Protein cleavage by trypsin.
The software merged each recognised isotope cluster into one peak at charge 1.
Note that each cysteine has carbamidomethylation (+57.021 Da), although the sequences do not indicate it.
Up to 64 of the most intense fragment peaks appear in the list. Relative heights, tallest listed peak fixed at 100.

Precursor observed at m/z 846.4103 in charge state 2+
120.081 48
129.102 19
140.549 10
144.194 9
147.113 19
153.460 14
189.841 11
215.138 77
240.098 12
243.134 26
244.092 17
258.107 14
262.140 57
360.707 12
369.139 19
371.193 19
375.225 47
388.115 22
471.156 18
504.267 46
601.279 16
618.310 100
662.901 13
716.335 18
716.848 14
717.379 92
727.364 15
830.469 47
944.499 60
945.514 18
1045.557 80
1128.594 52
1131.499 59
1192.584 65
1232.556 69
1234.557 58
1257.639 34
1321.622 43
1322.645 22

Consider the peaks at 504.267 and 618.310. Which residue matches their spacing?
Difference 114.043, in line with asparagine (N) (residue mass 114.043).

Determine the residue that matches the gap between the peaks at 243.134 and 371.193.
The observed gap, 128.059, agrees with the residue mass of glutamine (Q), 128.059.

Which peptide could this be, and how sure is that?
IEQEM(ox)TNLVNELDK
Reliability: 0.99

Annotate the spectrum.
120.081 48 unknown
129.102 19 y1-H2O
140.549 10 unknown
144.194 9 unknown
147.113 19 y1
153.460 14 unknown
189.841 11 unknown
215.138 77 a2
240.098 12 int. EQ-H2O
243.134 26 b2
244.092 17 int. NE
258.107 14 int. EQ
262.140 57 y2
360.707 12 unknown
369.139 19 unknown
371.193 19 b3
375.225 47 y3
388.115 22 unknown
471.156 18 unknown
504.267 46 y4
601.279 16 y5-NH3
618.310 100 y5
662.901 13 unknown
716.335 18 y12-H2O++
716.848 14 unknown
717.379 92 y6
727.364 15 unknown
830.469 47 y7
944.499 60 y8
945.514 18 unknown
1045.557 80 y9
1128.594 52 y10-CH4SO
1131.499 59 unknown
1192.584 65 y10
1232.556 69 unknown
1234.557 58 unknown
1257.639 34 y11-CH4SO
1321.622 43 y11
1322.645 22 unknown

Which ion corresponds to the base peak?
The ion observed at m/z 618.310 is y5. It represents the last 5 residues (NELDK), charge 1+.